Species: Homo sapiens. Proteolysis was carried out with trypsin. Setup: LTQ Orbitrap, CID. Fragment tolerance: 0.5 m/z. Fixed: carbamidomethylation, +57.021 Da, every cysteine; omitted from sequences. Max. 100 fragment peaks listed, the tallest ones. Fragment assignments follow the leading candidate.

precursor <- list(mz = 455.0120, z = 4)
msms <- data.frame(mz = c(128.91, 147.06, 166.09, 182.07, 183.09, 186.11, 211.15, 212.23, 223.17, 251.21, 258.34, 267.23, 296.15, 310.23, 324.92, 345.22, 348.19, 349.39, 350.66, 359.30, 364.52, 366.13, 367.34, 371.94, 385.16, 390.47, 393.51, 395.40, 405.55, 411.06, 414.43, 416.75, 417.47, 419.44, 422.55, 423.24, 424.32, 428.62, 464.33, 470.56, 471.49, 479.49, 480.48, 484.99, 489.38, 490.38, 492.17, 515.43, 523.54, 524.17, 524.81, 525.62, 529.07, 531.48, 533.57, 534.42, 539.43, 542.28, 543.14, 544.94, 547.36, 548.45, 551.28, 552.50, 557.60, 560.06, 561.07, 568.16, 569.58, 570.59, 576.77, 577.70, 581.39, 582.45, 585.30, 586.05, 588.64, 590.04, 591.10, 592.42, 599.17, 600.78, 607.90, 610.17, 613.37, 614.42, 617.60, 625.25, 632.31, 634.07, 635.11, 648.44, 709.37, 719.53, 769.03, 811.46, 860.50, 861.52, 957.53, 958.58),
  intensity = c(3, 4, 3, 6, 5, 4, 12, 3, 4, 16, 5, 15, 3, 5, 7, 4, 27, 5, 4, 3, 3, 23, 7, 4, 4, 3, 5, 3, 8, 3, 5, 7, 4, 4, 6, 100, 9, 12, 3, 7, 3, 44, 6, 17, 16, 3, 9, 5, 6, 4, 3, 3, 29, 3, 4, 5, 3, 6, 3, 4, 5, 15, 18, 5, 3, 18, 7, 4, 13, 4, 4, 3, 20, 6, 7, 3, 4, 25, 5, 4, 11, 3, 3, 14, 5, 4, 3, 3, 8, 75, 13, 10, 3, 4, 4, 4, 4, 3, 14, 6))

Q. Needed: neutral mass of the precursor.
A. 1816.019 Da = 4 × (m/z − 1.00728).

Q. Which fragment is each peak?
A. y(1)+ +K (147.06), y(5)+ (489.38), y(10)++ (529.07), y(12)++ +PL (634.07), y(14)+++ +GK (484.99), b(2)+ +HL (251.21), b(3)+ +D (366.13), b(4)+ +G (423.24), b(5)+ +K (551.28), b(6)+ +P (648.44), b(3)-H2O+ (348.19), a(2)+ (223.17), y(9)++ or b(9)++ (479.49), y(9)+ or b(9)+ (957.53), b(4)+ 13C (424.32), y(5)+ 13C (490.38)

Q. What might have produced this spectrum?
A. HLDGKPLVPNEKGVSVK, very high

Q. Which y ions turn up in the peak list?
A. y1, y5, y10, y12 and y14.